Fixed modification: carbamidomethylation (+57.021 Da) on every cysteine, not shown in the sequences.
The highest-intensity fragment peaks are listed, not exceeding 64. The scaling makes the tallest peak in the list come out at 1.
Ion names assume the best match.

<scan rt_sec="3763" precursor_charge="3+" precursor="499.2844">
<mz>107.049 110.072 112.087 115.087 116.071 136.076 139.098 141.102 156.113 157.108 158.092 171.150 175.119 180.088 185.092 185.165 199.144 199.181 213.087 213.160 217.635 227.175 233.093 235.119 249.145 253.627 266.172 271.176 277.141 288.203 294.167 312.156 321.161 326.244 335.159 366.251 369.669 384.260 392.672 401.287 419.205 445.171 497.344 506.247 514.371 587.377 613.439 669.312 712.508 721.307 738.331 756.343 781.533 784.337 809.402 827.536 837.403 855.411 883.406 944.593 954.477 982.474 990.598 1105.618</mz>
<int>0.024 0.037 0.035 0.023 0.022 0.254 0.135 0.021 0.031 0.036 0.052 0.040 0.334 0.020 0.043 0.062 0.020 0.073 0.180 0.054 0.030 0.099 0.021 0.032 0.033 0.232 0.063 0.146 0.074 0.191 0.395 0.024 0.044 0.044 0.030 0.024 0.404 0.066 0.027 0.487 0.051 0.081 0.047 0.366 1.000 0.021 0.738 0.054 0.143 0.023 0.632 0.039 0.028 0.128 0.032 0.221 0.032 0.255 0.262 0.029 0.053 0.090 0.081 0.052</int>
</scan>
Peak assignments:
ion	m/z
y1 +R	175.119
y2 +L	288.203
y3 +L	401.287
y4 +L	514.371
y5 +V	613.439
y6 +V	712.508
y7 +S[Formyl]	827.536
y8 +Y	990.598
y9 +D	1105.618
b2 +RH	294.167
b4 +PD	506.247
b4^2	253.627
b5 +Y	669.312
b5^2	335.159
b6 +S[Formyl]	784.337
b6^2	392.672
b7 +V	883.406
b8 +V	982.474
y1-H2O	157.108
y1-NH3	158.092
y2-NH3	271.176
y3-NH3	384.260
y4-NH3	497.344
b2-NH3	277.141
a2	266.172
a6	756.343
a7	855.411
a8	954.477
int. VV-CO	171.150
int. PD-CO	185.092
int. VL-CO	185.165
int. VV	199.144
int. LL-CO	199.181
int. PD	213.087
int. VL	213.160
int. LL	227.175
int. HP	235.119
int. VLL	326.244
immonium H	110.072
immonium R-NH3	112.087
immonium Y	136.076
Sequences that fit:
#1 RHPDYS[Formyl]VVLLLR 0.90
Modifications: formylation on S6
Formula: C68H110N20O18
Mass error: +0.4 ppm
Cleavages seen: 10 of 11
From protein: Albumin (ALB, P02768)
Protein positions: 361-372
Species: Homo sapiens
Measured neutral mass: 1494.831 Da
Stretches of unproven order: R1-H2

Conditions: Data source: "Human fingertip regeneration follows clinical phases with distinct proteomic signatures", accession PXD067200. Sample organism: Homo sapiens. Sample conditions: material: wound fluid; clinical group: fingertip amputation wound; treatment: silicone finger cap. The enzyme used for digestion was trypsin. MS/MS acquired on Q Exactive HF.